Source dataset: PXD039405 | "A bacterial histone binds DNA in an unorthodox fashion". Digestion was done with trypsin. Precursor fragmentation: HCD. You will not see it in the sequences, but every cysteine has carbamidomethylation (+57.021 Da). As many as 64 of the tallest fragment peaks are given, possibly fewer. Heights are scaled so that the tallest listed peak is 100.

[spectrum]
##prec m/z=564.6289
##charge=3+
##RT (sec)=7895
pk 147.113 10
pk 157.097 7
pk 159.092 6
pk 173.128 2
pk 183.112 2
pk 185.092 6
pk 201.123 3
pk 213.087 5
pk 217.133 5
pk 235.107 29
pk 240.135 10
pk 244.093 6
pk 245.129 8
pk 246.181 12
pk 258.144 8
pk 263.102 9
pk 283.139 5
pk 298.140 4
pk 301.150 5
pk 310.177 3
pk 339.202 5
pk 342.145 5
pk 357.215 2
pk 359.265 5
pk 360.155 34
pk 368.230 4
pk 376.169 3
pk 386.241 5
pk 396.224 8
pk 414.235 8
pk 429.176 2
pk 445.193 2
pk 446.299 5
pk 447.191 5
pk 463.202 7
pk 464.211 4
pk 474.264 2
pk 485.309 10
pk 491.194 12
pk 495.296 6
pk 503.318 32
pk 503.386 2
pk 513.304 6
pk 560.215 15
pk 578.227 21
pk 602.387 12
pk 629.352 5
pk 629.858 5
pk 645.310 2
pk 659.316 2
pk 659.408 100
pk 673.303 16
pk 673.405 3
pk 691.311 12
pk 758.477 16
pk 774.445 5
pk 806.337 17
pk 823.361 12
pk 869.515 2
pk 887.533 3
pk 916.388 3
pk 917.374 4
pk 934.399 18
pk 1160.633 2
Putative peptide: DPFMSIDQVGVGSLVK, near certain, 99%
Chemical formula: C75H122N18O24S
Calculated monoisotopic mass: 1690.8600 Da
Share of listed intensity explained: 75%
Bonds covered: 14 of 15
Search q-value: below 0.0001
From protein: Pyruvate, phosphate dikinase (B9G79_12955, A0A1Z3NAB0)
Location: 824-839
Taxon: Bdellovibrio bacteriovorus
Residues whose order the peaks leave open: D1-P2
What each peak is: y7 659.408, b3 360.155, y5 503.318, b5 578.227, b8 934.399, b7 806.337, y8 758.477, b6-H2O 673.303, b5-H2O 560.215, b4 491.194, b6 691.311, y2 246.181, y6 602.387, y1 147.113, y5-H2O 485.309, GSL-H2O internal 240.135, PF internal 245.129, GSL internal 258.144, VG internal 157.097, a4 463.202, DQ internal 244.093, a2 185.092, y3 359.265, b2 213.087, PF-CO internal 217.133, GVGS internal 301.150, y4 446.299, b3-H2O 342.145, MSID internal 447.191, b8-NH3 917.374, PFM internal 376.169, SI internal 201.123, b8-H2O 916.388, SI-CO internal 173.128, VGSL internal 357.215, SI-H2O internal 183.112, y9-NH3 869.515